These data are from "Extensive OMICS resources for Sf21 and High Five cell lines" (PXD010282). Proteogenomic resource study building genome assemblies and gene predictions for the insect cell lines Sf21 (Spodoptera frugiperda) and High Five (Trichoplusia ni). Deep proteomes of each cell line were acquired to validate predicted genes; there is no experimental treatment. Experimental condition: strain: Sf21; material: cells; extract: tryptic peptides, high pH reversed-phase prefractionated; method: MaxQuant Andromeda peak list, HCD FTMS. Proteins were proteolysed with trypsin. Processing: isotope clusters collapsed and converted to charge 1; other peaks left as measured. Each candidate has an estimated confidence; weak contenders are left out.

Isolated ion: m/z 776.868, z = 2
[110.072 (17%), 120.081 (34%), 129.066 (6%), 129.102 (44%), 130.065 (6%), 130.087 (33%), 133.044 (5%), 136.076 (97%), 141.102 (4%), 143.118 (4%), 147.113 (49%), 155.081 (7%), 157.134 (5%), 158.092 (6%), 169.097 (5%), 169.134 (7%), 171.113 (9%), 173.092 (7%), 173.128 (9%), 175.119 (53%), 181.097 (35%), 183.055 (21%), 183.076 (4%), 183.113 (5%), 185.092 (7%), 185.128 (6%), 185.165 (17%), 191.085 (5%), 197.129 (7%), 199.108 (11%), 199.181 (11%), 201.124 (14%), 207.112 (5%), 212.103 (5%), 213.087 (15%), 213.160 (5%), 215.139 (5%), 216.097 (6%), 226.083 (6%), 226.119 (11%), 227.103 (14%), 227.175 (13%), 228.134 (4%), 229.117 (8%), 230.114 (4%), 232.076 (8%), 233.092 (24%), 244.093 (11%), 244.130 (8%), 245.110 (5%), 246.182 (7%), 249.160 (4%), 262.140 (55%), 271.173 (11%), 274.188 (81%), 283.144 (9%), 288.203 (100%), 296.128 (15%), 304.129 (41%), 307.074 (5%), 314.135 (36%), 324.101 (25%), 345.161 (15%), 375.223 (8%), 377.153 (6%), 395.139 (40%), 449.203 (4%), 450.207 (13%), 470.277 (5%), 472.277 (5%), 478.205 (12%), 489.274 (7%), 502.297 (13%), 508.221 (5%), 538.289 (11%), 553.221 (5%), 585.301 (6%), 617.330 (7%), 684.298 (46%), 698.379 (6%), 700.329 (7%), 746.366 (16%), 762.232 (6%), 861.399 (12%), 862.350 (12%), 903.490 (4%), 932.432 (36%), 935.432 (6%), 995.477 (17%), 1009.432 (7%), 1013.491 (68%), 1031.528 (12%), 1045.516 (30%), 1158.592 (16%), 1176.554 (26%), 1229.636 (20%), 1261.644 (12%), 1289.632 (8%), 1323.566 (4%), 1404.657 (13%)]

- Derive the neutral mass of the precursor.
  1551.721 Da [(m/z − 1.00728) × 2].

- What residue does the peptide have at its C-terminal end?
  The residue is arginine (R).

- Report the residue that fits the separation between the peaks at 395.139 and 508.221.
  A difference of 113.082 is observed; it matches leucine or isoleucine (L/I), residue mass 113.084.

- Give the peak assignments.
  y1 at 175.119; y2 at 274.188; y4 at 502.297; y5 at 617.330; y6 at 746.366; y7 at 861.399; y8 at 932.432; y9 at 1045.516; y10 at 1158.592; y11 at 1229.636; b2 at 324.101; b3 at 395.139; b4 at 508.221; y1-NH3 at 158.092; internal C(cam)AL at 345.161; immonium C(cam) at 133.044; immonium Y at 136.076

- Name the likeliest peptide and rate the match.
  YC(cam)ALLADEDIDVR
Certainty: 99%

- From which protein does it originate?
  Condensin-2 complex subunit D3 isoform X1 (LOC118264909, A0A9R0CYE2, Spodoptera frugiperda), residues 939 to 951 (not unique: other genes encoding it, 1).

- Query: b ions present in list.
  b2, b3 and b4.